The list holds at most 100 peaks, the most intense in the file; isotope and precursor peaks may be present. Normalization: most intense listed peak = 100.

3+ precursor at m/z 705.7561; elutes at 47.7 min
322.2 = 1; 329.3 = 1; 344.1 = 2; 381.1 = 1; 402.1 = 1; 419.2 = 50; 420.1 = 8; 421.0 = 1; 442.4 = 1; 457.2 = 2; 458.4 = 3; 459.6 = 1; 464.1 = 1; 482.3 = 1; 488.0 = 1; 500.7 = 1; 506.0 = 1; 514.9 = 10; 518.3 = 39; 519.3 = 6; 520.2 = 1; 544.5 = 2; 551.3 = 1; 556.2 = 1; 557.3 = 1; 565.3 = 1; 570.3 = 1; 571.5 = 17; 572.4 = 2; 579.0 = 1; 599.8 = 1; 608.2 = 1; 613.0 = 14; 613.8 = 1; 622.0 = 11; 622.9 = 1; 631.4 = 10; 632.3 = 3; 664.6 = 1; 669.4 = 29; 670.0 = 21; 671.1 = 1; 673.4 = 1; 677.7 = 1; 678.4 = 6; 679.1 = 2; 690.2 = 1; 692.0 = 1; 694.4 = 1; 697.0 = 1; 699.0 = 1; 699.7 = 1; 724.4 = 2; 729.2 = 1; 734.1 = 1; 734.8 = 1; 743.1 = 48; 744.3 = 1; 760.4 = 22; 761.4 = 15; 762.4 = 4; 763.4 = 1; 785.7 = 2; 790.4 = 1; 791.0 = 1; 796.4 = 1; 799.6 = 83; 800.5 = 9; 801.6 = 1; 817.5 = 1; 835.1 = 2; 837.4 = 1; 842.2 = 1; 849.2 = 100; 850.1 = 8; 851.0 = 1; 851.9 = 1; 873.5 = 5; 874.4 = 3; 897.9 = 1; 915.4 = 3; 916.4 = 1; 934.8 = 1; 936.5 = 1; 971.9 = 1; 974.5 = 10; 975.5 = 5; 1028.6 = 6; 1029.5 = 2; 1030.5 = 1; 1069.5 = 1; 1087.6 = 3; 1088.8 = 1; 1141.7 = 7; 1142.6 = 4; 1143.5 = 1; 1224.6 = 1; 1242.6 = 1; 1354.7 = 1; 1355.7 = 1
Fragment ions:
- 419.2: y3 +PFR
- 518.3: y4 +V
- 631.4: y5 +I
- 760.4: y6 +E
- 873.5: y7 +L
- 974.5: y8 +T
- 1087.6: y9 +I
- 915.4: b7
- 458.4: b7^2+
- 1028.6: b8 +L
- 514.9: b8^2+
- 1141.7: b9 +I
- 571.5: b9^2+
- 622.0: b10^2+ +T
- 743.1: b12^2+ +LE
- 799.6: b13^2+ +I
- 849.2: b14^2+ +V
- 613.0: b10-H2O^2+
- 420.1: y3 M+1
- 519.3: y4 M+1
- 632.3: y5 M+1
- 874.4: y7 M+1
- 916.4: b7 M+1
- 975.5: y8 M+1
- 1029.5: b8 M+1
- 1088.8: y9 M+1
- 1142.6: b9 M+1
Sequence: (+229.16)-VLTM(+15.99)APGLITLEIVPFR
Reliability: near certain
Mods: a TMT 6/10/11-plex tag on the N-terminus and oxidation on M4 | Chemical formula: C96[13C]4H168N21[15N]O25S | Theoretical neutral mass: 2114.2376 Da | Precursor error: +4.2 ppm | Share of listed intensity explained: 77% | Cleavages seen: 8 of 16 | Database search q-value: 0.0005 | Protein match: Bifunctional 3'-phosphoadenosine 5'-phosphosulfate synthase 1 (PAPSS1, O43252) | Protein positions: 545-561 | Species: Homo sapiens | Order taken from the database: V1-G7, P15-R17

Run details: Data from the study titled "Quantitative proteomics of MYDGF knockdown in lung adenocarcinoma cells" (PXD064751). This one is from Homo sapiens. Proteins were subjected to digestion with trypsin. The instrument was Orbitrap Fusion Lumos, and the fragmentation method was CID. Fragment tolerance: 0.5 m/z.